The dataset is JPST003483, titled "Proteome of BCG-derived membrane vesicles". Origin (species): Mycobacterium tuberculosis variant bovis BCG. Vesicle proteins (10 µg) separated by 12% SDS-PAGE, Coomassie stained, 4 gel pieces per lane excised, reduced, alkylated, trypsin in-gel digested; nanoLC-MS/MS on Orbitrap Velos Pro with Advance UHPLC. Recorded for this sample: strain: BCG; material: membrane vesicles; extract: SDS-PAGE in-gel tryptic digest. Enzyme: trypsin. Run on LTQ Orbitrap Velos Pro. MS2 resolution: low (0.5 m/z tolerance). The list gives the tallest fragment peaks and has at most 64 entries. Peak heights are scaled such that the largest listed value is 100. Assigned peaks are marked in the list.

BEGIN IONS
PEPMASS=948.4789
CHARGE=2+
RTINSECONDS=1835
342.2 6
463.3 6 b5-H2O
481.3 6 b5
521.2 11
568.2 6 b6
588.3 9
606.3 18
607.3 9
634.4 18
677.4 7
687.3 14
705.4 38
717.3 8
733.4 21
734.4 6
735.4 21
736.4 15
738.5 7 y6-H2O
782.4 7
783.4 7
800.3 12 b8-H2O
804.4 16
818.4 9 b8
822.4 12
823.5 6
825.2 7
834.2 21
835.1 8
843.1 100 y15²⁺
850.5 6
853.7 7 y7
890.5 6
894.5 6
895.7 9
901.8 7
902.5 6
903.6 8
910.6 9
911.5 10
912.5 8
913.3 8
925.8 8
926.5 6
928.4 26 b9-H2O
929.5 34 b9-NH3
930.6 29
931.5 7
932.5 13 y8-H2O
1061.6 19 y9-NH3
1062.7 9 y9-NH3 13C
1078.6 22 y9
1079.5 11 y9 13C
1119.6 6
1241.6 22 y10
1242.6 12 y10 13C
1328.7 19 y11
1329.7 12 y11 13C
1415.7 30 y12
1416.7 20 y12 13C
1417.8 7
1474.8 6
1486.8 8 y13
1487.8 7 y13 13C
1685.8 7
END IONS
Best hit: PNPTASSYQPPYYIVAK [high, 90%]
Calculated mass: 1894.9465 Da
Intensity explained: 48%